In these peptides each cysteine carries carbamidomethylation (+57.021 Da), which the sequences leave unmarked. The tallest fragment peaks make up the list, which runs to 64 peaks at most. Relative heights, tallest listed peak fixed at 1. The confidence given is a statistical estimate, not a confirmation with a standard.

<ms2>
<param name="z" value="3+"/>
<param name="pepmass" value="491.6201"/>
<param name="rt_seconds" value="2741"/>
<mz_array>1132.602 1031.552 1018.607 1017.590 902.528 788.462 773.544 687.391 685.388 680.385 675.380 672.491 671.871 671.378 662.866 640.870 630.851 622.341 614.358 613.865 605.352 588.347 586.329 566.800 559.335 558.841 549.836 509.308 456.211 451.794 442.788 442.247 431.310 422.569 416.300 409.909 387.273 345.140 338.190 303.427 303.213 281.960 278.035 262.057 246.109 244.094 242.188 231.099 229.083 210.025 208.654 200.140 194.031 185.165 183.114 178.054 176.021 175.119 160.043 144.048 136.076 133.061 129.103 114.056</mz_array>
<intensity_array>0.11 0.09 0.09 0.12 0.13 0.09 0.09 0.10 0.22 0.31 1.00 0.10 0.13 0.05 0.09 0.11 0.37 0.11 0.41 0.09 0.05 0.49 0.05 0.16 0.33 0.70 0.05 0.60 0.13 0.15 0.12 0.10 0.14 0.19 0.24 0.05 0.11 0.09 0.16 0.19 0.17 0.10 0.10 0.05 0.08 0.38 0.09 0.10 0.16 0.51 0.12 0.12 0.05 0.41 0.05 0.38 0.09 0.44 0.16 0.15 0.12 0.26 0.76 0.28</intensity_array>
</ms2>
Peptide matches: {"VLKTENISGDIKR": 0.99}
Modifications: none
Theoretical neutral mass: 1471.8358 Da
Backbone bonds with an ion: 10 of 12
Organism: Drosophila virilis
Precursor neutral mass: 1471.838 Da
Peak identities: y1 (175.119), y2 (303.213), y3 (416.300), y3++ (208.654), y5 (588.347), y6 (675.380), y6++ (338.190), y7 (788.462), y9 (1031.552), y10 (1132.602), y10++ (566.800), y11++ (630.851), y12++ (687.391), b6 (685.388), y3-NH3++ (200.140), y11-NH3++ (622.341), b12-H2O++ (640.870), a2 (185.165), internal-TEN (345.140)

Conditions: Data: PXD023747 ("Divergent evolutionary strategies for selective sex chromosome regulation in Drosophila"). The sample was prepared from Drosophila virilis. Sample conditions: treatment: FLAG-only control pull-down; extract: anti-FLAG affinity purification, on-bead tryptic digest. Cleaved with trypsin. Instrument and fragmentation method: Q Exactive HF, HCD.